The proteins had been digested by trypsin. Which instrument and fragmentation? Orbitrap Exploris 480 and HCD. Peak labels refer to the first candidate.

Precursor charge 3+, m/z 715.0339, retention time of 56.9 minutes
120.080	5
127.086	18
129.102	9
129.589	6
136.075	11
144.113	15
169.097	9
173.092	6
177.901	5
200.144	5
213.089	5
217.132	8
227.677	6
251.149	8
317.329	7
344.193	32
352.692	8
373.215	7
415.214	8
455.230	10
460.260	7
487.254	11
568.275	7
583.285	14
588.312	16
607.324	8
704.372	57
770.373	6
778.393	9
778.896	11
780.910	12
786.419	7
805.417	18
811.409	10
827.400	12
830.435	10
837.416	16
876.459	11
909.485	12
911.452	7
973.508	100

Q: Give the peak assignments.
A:
- y3, 373.22
- y4, 460.26
- y5, 607.32
- y6, 704.37
- y6++, 352.69
- y7, 805.42
- y8, 876.46
- y9, 973.51
- y9++, 487.25
- y15++, 778.39
- b2, 173.09
- b3, 344.19
- b5, 588.31
- b8++, 415.21
- b8-H2O, 811.41
- b9-NH3, 911.45
- internal-PA, 169.10
- internal-PGSVNQ, 583.29
- F immonium, 120.08
- y15++ 13C, 778.90

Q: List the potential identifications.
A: TAK(carb)PFPGSVNQPATPFSPTR (fairly high); alternatively (carb)-TAKPFPGSVNQPATPFSPTR (very low)

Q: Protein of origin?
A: Synaptopodin-2 (SYNPO2, Q9UMS6), residues 588 to 607.